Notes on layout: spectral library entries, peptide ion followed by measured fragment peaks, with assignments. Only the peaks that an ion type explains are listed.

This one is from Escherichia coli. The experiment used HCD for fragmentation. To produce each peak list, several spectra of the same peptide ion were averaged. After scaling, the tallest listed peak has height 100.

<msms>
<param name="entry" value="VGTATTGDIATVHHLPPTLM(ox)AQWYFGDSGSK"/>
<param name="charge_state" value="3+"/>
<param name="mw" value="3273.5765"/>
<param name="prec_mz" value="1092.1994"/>
<mz_array>157.098 240.135 258.145 311.172 329.183 378.199 412.220 513.267 550.246 681.343 697.316 737.886 860.380 868.920 900.917 1046.461 1086.188 1194.581 1230.093 1245.553 1286.631 1372.661 1423.186 1473.697 1800.833</mz_array>
<intensity_array>9.1 19.4 22.2 21.8 10.4 33.8 19.2 12.1 19.0 10.5 17.2 14.0 17.7 24.3 100.0 16.0 11.3 9.5 13.1 10.5 8.7 17.7 17.5 14.3 16.1</intensity_array>
<ann>"b2" "b3-H2O" "b3" "b4-H2O" "b4" "y4" "b5-H2O" "b6-H2O" "y6" "b14^2+" "y7" "b15^2+" "y8" "y16-CH4SO^2+" "y16^2+" "y9" "p-H2O^3+" "y21^2+" "y22^2+" "y11" "y23^2+" "y25^2+" "y26^2+" "y27^2+" "y16"</ann>
</msms>
Posterior probability: 99%

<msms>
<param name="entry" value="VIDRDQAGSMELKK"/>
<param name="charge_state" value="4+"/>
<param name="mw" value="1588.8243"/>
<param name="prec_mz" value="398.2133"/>
<mz_array>129.102 130.086 147.113 185.165 213.160 275.207 348.123 387.163 388.291 499.324 515.220 517.335 648.373 735.406 792.427</mz_array>
<intensity_array>100.0 17.8 26.8 68.9 8.3 20.0 7.2 17.2 20.8 12.7 44.5 24.4 15.4 13.9 21.2</intensity_array>
<ann>"y1-H2O" "y1-NH3" "y1" "a2" "b2" "y2" "internal SME" "internal DRD" "y3" "y4-H2O" "internal DRDQ" "y4" "y5" "y6" "y7"</ann>
</msms>
Posterior probability: 99%

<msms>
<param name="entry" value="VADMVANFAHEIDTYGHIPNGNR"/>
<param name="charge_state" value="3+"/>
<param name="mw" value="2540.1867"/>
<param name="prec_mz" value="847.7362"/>
<mz_array>175.119 186.088 247.075 267.109 286.140 318.112 346.143 488.255 516.249 540.253 557.280 564.782 670.368 807.423 811.889 864.444 920.940 936.423 977.961 1004.971 1013.482 1027.505 1063.013 1186.048 1186.549 1243.580 1356.665 1485.710 1622.766 1734.780</mz_array>
<intensity_array>9.0 3.2 5.7 3.3 45.9 6.7 5.0 3.1 4.2 6.2 100.0 3.3 16.0 7.1 9.5 14.5 4.6 3.4 6.8 5.2 17.8 5.7 7.3 4.8 8.7 11.6 10.0 7.8 4.6 4.6</intensity_array>
<ann>"y1" "internal AN" "internal DM" "internal HE" "b3" "internal ADM" "internal DMV" "a5" "b5" "y5-NH3" "y5" "y10^2+" "y6" "y7" "y14^2+" "y8" "y16^2+" "b17^2+" "y17^2+" "y18-NH3^2+" "y18^2+" "y9" "y19^2+" "y21^2+" "y21^2+ isotope" "y11" "y12" "y13" "y14" "b16"</ann>
</msms>
Posterior probability: 99%